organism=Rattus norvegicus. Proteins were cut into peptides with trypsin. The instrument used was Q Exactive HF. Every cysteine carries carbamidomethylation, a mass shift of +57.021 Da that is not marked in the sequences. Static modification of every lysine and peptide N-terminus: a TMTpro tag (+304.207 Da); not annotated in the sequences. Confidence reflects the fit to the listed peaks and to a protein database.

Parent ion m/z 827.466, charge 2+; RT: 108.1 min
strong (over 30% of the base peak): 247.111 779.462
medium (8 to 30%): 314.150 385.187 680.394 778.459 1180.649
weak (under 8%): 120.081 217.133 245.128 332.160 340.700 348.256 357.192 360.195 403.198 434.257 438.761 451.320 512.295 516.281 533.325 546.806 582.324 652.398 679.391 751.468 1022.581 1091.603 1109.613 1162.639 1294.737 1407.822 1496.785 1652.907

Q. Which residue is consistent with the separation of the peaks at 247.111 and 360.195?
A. The separation is 113.084, consistent with leucine or isoleucine (L/I) at residue mass 113.084.

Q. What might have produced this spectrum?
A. EVFVPFSALLPM [99%]

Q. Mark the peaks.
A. y2 at 247.11; y3 at 360.20; b1 at 434.26; b2 at 533.33; b3 at 680.39; b4 at 779.46; b9 at 1294.74; b10 at 1407.82; a3 at 652.40; a4 at 751.47; PF-CO internal at 217.13; PF internal at 245.13; PFS-H2O internal at 314.15; PFS internal at 332.16; PFSA internal at 403.20; PFSAL internal at 516.28; F immonium at 120.08

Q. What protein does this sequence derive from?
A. Inositol-3-phosphate synthase 1 (Isyna1, Q6AYK3), residues 118 to 129.

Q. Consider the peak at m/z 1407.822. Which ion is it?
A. Ion: b10. m/z: 1407.822. Corresponds to the first 10 residues (EVFVPFSALL), charge 1+.

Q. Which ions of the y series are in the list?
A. y2 and y3.

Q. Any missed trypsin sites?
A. None.